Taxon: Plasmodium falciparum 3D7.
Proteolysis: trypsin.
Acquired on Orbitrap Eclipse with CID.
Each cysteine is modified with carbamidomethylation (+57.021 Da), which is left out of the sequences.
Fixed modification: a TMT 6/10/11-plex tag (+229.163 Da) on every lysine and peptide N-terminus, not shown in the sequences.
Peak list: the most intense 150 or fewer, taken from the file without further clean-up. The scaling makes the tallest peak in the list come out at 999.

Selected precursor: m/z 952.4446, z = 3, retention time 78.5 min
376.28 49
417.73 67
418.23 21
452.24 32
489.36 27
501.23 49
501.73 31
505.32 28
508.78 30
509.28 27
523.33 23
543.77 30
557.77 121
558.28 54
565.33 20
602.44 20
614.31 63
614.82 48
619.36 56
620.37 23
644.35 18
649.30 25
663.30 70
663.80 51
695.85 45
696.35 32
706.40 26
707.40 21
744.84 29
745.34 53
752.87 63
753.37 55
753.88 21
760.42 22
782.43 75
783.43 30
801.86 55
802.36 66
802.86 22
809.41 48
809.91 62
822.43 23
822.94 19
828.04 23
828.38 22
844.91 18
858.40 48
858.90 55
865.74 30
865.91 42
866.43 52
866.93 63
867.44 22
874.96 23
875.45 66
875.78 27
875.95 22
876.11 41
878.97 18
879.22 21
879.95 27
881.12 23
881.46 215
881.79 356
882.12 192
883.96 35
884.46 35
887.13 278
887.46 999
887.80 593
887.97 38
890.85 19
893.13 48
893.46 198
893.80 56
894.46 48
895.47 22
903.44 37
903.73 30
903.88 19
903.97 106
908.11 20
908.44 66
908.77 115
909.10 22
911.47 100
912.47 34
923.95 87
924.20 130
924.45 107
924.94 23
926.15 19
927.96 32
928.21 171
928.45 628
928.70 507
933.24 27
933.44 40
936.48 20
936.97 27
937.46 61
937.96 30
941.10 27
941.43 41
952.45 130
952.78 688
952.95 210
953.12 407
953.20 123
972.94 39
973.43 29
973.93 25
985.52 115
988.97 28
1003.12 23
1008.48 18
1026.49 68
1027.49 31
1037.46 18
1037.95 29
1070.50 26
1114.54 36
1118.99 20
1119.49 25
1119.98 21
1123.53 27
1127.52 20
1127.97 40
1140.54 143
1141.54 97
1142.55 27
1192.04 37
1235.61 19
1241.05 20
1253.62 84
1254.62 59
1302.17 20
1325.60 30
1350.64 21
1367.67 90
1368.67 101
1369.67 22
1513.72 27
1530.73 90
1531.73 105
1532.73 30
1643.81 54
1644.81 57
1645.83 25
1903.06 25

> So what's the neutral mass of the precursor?
It comes to 2854.312 Da, via (m/z − 1.00728) × 3.

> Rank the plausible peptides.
{"HRNS[+79.9663]QS[+79.9663]IIYNINDEYNEK": 0.99}

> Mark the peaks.
* 376.28 = y1
* 505.32 = y2
* 619.36 = y3
* 782.43 = y4
* 911.47 = y5
* 1026.49 = y6
* 1140.54 = y7
* 1253.62 = y8
* 1367.67 = y9
* 1530.73 = y10
* 1643.81 = y11
* 523.33 = b2
* 1325.60 = b8
* 663.30 = b8(2+)
* 744.84 = b9(2+)
* 801.86 = b10(2+)
* 858.40 = b11(2+)
* 972.94 = b13(2+)
* 1037.46 = b14(2+)
* 1118.99 = b15(2+)
* 893.46 = y5-H2O
* 1008.48 = y6-H2O
* 1235.61 = y8-H2O
* 1350.64 = y9-NH3
* 706.40 = b4-H3PO4
* 417.73 = b5-H3PO4(2+)
* 501.23 = b6-H3PO4(2+)
* 1114.54 = b7-H3PO4
* 557.77 = b7-H3PO4(2+)
* 614.31 = b8-H3PO4(2+)
* 695.85 = b9-H3PO4(2+)
* 752.87 = b10-H3PO4(2+)
* 809.41 = b11-H3PO4(2+)
* 866.43 = b12-H3PO4(2+)
* 923.95 = b13-H3PO4(2+)
* 952.45 = precursor(3+)
* 418.23 = b5-H3PO4(2+) M+1
* 501.73 = b6-H3PO4(2+) M+1
* 558.28 = b7-H3PO4(2+) M+1
* 614.82 = b8-H3PO4(2+) M+1
* 620.37 = y3 M+1
* 663.80 = b8(2+) M+1
* 696.35 = b9-H3PO4(2+) M+1
* 707.40 = b4-H3PO4 M+1
* 745.34 = b9(2+) M+1
* 753.37 = b10-H3PO4(2+) M+1
* 753.88 = b10-H3PO4(2+) M+2
* 783.43 = y4 M+1
* 802.36 = b10(2+) M+1
* 802.86 = b10(2+) M+2
* 809.91 = b11-H3PO4(2+) M+1
* 858.90 = b11(2+) M+1
* 866.93 = b12-H3PO4(2+) M+1
* 867.44 = b12-H3PO4(2+) M+2
* 894.46 = y5-H2O M+1
* 895.47 = y5-H2O M+2
* 912.47 = y5 M+1
* 924.45 = b13-H3PO4(2+) M+1
* 924.94 = b13-H3PO4(2+) M+2
* 973.43 = b13(2+) M+1
* 973.93 = b13(2+) M+2
* 1027.49 = y6 M+1
* 1037.95 = b14(2+) M+1
* 1119.49 = b15(2+) M+1
* 1141.54 = y7 M+1
* 1142.55 = y7 M+2
* 1254.62 = y8 M+1
* 1368.67 = y9 M+1
* 1369.67 = y9 M+2
* 1531.73 = y10 M+1
* 1532.73 = y10 M+2
* 1644.81 = y11 M+1
* 1645.83 = y11 M+2

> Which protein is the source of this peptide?
Phosphatidylinositol 4-phosphate 5-kinase (PIP5K, Q8I239), residues 257 to 274.